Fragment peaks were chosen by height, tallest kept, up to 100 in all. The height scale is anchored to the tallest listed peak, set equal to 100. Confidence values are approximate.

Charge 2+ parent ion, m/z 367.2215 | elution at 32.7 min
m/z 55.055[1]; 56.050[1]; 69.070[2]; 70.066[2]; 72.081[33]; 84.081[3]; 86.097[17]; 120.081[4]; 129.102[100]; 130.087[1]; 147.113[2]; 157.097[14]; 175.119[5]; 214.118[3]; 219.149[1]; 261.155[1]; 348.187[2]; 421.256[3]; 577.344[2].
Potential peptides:
- GVGVFVR: 0.90
Elemental formula: C34H56N10O8; Theoretical neutral mass: 732.4283 Da; Error: +0.3 ppm; Bonds covered: 4 of 6; Protein: Ribosome biogenesis GTPase YqeH (yqeH, A0A0B6ASB0); Residues: 358-364; Organism: Priestia megaterium; Neutral mass: 732.428 Da; Residues whose order the peaks leave open: G1-V2, F5-V6
Peaks accounted for: 72.081 (immonium V), 120.081 (immonium F), 129.102 (a2), 157.097 (b2), 175.119 (y1), 214.118 (b3), 421.256 (y3), 577.344 (y5)

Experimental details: Source organism: Priestia megaterium NBRC 15308 = ATCC 14581. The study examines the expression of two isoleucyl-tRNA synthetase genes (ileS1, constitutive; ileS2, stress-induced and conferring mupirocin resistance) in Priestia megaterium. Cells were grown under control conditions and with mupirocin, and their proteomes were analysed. Sample details: strain: NBRC 15308 (ATCC 14581). Enzyme used for proteolysis: trypsin. Instrument: Q Exactive.